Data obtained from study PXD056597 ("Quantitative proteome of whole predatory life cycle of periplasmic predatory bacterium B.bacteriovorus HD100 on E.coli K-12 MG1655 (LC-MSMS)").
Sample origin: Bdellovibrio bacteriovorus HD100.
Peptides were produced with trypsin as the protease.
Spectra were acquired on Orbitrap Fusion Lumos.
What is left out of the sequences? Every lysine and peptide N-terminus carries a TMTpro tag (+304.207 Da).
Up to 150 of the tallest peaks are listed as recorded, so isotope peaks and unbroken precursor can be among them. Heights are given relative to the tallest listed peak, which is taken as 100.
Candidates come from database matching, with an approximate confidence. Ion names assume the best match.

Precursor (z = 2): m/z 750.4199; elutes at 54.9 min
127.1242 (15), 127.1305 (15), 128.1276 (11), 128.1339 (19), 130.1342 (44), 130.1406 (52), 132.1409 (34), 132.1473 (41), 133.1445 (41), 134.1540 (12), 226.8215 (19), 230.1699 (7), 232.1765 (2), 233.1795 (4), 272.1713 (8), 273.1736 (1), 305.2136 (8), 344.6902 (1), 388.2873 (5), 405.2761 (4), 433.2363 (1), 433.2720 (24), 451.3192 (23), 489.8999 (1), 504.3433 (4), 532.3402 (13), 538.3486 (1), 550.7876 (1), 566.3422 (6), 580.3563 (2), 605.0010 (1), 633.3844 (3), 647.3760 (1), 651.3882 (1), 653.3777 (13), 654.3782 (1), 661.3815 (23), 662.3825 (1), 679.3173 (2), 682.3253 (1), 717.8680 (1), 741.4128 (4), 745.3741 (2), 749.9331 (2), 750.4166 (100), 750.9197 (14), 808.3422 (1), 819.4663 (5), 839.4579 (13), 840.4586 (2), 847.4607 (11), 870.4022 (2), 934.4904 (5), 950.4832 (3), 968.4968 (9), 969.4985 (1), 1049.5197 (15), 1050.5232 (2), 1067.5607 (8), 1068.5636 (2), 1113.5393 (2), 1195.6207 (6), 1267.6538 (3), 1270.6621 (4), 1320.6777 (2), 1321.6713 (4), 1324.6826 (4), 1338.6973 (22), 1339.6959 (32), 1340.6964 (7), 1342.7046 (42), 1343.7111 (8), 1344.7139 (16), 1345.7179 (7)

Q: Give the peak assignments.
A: 127.1242 is tag reporter, 127.1305 is tag reporter, 128.1276 is tag reporter, 128.1339 is tag reporter, 130.1342 is tag reporter, 130.1406 is tag reporter, 132.1409 is tag reporter, 132.1473 is tag reporter, 133.1445 is tag reporter, 134.1540 is tag reporter, 305.2136 is intact tag, 405.2761 is a1, 433.2720 is b1, 451.3192 is y1, 504.3433 is a2, 532.3402 is b2, 566.3422 is y2, 633.3844 is a3, 653.3777 is y3, 654.3782 is y3 isotope, 661.3815 is b3, 662.3825 is b3 isotope, 741.4128 is p-H2O++, 750.4166 is p++, 750.9197 is p++ isotope, 819.4663 is a4, 839.4579 is y4, 840.4586 is y4 isotope, 847.4607 is b4, 934.4904 is b5, 950.4832 is y5-H2O, 968.4968 is y5, 969.4985 is y5 isotope, 1049.5197 is b6, 1050.5232 is b6 isotope, 1067.5607 is y6, 1068.5636 is y6 isotope

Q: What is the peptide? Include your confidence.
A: QVEWSDK
Reliability: secure, 99%